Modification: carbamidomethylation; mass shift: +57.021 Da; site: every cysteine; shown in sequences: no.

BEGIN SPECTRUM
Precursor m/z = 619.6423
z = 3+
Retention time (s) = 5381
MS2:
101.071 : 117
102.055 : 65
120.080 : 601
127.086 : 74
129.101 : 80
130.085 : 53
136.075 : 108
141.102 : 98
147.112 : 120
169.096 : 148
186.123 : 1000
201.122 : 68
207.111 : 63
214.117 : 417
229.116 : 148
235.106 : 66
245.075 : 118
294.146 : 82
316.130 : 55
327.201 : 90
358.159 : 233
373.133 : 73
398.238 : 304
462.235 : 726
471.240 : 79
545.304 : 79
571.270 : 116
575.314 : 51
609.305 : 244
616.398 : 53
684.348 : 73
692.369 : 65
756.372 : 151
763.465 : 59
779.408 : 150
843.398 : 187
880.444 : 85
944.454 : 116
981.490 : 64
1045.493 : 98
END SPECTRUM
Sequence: NVLDELQTTSFFPAM(+15.99)K
Chance of being right: 0.99
Elemental formula: C83H129N19O27S
Theoretical neutral mass: 1855.9026 Da
Share of listed intensity explained: 91%
Bonds covered: 12 of 15
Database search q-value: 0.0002
Organism: Marchantia polymorpha
Stretches of unproven order: N1-V2, D4-E5, P13-A14
Peaks accounted for:
Q immonium: 101.071
E immonium: 102.055
F immonium: 120.080
y(1)-H2O: 129.101
y(1)-NH3: 130.085
int PA-CO: 141.102
y(1): 147.112
int PA: 169.096
a(2): 186.123
int LD-CO: 201.122
int SF-CO: 207.111
b(2): 214.117
int LD: 229.116
int SF: 235.106
int DE: 245.075
y(2): 294.146
int PAM(+15.99): 316.130
b(3): 327.201
int LDE: 358.159
y(4)-CH4SO: 398.238
y(4): 462.235
int LDEL: 471.240
y(5)-CH4SO: 545.304
b(5): 571.270
y(5): 609.305
b(6): 684.348
y(6)-CH4SO: 692.369
y(6): 756.372
y(7)-CH4SO: 779.408
y(7): 843.398
y(8): 944.454
y(9): 1045.493

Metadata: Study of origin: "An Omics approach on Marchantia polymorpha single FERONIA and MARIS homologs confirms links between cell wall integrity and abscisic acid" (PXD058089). Sample origin: Marchantia polymorpha. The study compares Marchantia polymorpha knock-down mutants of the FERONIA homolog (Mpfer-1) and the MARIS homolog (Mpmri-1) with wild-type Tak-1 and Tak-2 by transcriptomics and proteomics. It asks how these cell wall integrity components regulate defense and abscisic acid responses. The sample: run type: fraction series; material: thallus with rhizoids; pooled conditions: Tak-1, Tak-2, Mpfer-1, Mpmri-1; extract: strong cation exchange fractionation; fraction: SCX fraction 7. The digestion used trypsin. Mass spectrometer: Q Exactive Plus. Fragmentation method: HCD.